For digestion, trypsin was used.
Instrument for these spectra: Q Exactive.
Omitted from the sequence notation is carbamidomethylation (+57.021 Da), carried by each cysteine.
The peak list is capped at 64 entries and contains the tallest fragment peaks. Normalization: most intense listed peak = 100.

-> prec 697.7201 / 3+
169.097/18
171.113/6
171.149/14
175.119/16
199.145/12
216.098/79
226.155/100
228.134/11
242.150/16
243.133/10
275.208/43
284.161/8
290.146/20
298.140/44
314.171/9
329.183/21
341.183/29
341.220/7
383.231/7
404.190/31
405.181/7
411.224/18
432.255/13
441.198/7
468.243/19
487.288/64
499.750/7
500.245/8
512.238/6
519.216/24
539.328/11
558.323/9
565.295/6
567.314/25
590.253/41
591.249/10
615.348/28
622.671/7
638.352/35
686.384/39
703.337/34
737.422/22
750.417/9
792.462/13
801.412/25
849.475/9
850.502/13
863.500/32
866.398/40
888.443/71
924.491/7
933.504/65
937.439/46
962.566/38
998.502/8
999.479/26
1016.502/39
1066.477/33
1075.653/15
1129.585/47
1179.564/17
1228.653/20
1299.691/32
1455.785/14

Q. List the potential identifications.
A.
  PKPAELGVAVLQSDAGAPDKK, probability 0.99

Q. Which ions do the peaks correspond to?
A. y2 +KK 275.208 | y4 +PD 487.288 | y5 +A 558.323 | y6 +G 615.348 | y7 +A 686.384 | y8 +D 801.412 | y9 +S 888.443 | y10 +Q 1016.502 | y11 +L 1129.585 | y11^2 565.295 | y12 +V 1228.653 | y13 +A 1299.691 | y15 +GV 1455.785 | y19^2 933.504 | y19^3 622.671 | b2 +PK 226.155 | b8 792.462 | b9 +A 863.500 | b9^2 432.255 | b10 +V 962.566 | b11 +L 1075.653 | y10-NH3 999.479 | y10-H2O^2 499.750 | y10-NH3^2 500.245 | y19-H2O^2 924.491 | internal-PA 169.097 | internal-LG 171.113 | internal-QS 216.098 | internal-GVA 228.134 | internal-LQ 242.150 | internal-EL 243.133 | internal-PAE 298.140 | internal-AEL 314.171 | internal-LQS 329.183 | internal-PDK 341.183 | internal-VLQ 341.220 | internal-PAEL 411.224 | internal-PAELG 468.243 | internal-PAELGV 567.314